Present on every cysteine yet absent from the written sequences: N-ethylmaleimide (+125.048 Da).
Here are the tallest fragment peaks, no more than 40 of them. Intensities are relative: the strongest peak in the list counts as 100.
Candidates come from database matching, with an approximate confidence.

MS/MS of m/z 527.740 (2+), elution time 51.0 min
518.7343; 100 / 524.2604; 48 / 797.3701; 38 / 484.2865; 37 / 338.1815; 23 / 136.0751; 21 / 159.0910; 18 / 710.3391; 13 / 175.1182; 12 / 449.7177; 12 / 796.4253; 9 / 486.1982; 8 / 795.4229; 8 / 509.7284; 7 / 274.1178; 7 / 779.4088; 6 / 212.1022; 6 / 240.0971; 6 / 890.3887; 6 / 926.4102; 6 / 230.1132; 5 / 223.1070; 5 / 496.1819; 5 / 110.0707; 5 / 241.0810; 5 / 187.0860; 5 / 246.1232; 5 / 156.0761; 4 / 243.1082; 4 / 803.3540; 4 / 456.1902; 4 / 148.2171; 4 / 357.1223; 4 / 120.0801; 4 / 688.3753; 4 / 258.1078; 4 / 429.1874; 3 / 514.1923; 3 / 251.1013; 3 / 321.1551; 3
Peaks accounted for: 136.0751 [immonium Y] | 159.0910 [immonium W] | 175.1182 [y1+] | 230.1132 [a2+] | 240.0971 [b2-H2O+] | 241.0810 [b2-NH3+] | 246.1232 [internal SW-CO] | 258.1078 [b2+] | 274.1178 [internal SW] | 321.1551 [y2-NH3+] | 338.1815 [y2+] | 514.1923 [b4-NH3+] | 518.7343 [p-H2O++] | 524.2604 [y3+] | 710.3391 [y4+] | 797.3701 [y5+] | 926.4102 [y6+]
Sequence: QESWWYR
How sure: confident, 99%
Modified residues: none | Elemental formula: C50H63N13O13 | Calculated monoisotopic mass: 1053.4668 Da | Bonds covered: 6 of 6 | Observed mass: 1053.465 Da | Residues whose order the peaks leave open: none

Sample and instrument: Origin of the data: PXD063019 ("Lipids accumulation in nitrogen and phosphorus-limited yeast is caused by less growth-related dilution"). The study covers Yarrowia lipolytica and Rhodotorula toruloides. Sample conditions: strain: IFO0880; material: cells; method: label-free data-dependent acquisition, Orbitrap Fusion Lumos. The sample was digested using trypsin. The fragments were produced by HCD.